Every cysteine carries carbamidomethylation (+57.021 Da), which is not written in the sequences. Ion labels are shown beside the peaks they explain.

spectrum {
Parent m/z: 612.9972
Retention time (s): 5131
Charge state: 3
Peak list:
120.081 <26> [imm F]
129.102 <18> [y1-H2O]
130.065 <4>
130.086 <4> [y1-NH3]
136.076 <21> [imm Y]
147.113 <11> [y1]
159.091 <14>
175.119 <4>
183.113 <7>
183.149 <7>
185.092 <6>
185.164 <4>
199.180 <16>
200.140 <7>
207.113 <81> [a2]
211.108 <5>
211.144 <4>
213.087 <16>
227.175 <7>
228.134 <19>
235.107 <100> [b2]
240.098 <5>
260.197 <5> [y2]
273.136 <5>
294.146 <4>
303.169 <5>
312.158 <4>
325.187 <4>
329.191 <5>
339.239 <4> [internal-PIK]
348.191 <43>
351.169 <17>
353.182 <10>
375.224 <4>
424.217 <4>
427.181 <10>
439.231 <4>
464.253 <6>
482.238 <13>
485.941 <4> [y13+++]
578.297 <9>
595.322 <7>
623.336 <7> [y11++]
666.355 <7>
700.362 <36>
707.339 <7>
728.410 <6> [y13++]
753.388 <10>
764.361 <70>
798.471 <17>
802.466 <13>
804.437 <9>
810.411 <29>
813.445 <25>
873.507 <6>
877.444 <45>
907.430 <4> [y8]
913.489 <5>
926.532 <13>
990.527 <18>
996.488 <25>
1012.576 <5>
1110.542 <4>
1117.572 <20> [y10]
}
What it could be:
1. YAFPIKPISNDETTLK [90%]
Molecular formula: C85H133N19O26 | Observed mass: 1835.970 Da | Order taken from the database: Y1-A2, P4-I5, P7-I8, S9-T14

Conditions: Enzymatic digestion was performed using trypsin. Ions fragmented via HCD.